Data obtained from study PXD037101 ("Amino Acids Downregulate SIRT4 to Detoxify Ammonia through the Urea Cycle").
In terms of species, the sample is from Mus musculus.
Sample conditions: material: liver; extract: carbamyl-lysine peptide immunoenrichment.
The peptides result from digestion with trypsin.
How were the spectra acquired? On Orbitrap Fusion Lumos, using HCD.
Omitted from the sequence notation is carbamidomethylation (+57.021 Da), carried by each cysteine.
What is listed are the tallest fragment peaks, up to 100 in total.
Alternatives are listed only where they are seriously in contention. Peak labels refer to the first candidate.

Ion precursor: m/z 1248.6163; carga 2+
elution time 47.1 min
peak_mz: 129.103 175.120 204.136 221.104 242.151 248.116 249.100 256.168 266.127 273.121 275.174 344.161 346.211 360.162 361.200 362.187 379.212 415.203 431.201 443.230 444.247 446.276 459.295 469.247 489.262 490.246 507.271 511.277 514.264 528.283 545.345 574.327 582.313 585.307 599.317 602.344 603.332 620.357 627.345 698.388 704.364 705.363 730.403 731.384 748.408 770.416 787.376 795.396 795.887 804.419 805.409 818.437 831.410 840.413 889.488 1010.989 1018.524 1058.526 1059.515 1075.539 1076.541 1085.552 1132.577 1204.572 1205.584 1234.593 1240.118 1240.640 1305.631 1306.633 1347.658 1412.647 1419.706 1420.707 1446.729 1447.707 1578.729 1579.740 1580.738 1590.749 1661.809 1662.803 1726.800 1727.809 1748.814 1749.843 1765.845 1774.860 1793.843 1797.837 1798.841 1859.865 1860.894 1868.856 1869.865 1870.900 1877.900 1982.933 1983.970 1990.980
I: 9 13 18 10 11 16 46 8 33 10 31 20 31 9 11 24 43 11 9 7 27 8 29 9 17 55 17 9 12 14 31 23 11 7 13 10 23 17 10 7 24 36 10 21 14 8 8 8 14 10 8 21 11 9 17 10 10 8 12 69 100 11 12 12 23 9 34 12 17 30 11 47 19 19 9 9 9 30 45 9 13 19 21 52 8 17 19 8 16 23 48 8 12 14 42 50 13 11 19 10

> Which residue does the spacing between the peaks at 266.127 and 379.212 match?
Gap: 113.085 | Match: leucine or isoleucine (L/I) | Residue mass: 113.084

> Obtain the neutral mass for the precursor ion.
A neutral mass of 2495.218 Da follows from (m/z − 1.00728) × 2.

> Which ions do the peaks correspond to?
129.103 y(1)-18 | 204.136 y(2) | 248.116 b(2)-18 | 249.100 b(2)-17 | 256.168 internal LAA | 266.127 b(2) | 275.174 y(3) | 346.211 y(4) | 360.162 internal IMD | 361.200 b(3)-18 | 362.187 b(3)-17 | 379.212 b(3) | 431.201 internal AIMD | 443.230 internal QSNL | 459.295 y(5) | 489.262 b(4)-18 | 490.246 b(4)-17 | 507.271 b(4) | 574.327 y(6) | 602.344 b(5)-18 | 603.332 b(5)-17 | 620.357 b(5) | 705.363 y(7) | 730.403 b(6)-18 | 731.384 b(6)-17 | 748.408 b(6) | 795.396 b(14)-18^2 | 795.887 b(14)-17^2 | 818.437 y(8) | 831.410 y(16)^2 | 889.488 y(9) | 1010.989 b(18)-17^2 | 1018.524 y(10) | 1059.515 y(20)^2 | 1132.577 y(11) | 1234.593 b(11)-17 | 1240.118 p-17^2 | 1347.658 b(12)-17 | 1446.729 y(14) | 1590.749 b(14)-17 | 1661.809 y(16) | 1662.803 y(16) 13C | 1774.860 b(16)-17 | 1859.865 y(18)-17

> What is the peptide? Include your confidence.
QHLQIQSSQSNLNEAIMDLAAGK (90%)

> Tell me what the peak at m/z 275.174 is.
At m/z 275.174: y(3), corresponding to the last 3 residues (AGK), charge 1+.

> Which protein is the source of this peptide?
Glycine N-acyltransferase-like protein (Gm4952, Q5FW57), residues 99 to 121.